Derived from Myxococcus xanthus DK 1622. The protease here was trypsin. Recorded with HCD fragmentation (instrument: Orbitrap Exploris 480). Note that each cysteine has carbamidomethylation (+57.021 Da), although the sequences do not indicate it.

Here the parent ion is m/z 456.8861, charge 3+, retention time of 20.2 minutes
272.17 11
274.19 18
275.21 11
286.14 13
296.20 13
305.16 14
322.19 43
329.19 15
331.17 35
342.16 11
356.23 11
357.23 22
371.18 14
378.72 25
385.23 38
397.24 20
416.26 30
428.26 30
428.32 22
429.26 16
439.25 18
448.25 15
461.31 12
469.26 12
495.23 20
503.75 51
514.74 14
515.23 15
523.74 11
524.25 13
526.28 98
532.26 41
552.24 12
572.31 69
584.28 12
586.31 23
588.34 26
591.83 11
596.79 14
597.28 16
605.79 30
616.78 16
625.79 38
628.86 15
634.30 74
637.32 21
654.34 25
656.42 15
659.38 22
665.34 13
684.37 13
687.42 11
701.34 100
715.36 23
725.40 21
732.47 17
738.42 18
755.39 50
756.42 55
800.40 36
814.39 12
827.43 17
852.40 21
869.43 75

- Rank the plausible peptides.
  TGFGHNTQGFFR
ID confidence: very strong

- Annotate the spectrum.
  305.16 y(2)-NH3 | 322.19 y(2) | 342.16 int FGH | 469.26 y(3) | 495.23 y(8)-NH3^2 | 503.75 y(8)^2 | 515.23 b(10)-H2O^2 | 523.74 y(9)-NH3^2 | 524.25 y(9)-NH3^2+i | 526.28 y(4) | 532.26 y(9)^2 | 596.79 y(10)-H2O^2 | 597.28 y(10)-NH3^2 | 605.79 y(10)^2 | 625.79 y(11)-NH3^2 | 634.30 y(11)^2 | 637.32 y(5)-NH3 | 654.34 y(5) | 755.39 y(6) | 852.40 y(7)-NH3 | 869.43 y(7)

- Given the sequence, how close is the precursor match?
  The theoretical m/z is 456.8863, which gives an error of -0.4 ppm.

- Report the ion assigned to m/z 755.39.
  That's y(6) at m/z 755.39, in other words the last 6 residues (TQGFFR), charge 1+.

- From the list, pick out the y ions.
  y2, y3, y4, y5, y6, y7, y8, y9, y10 and y11.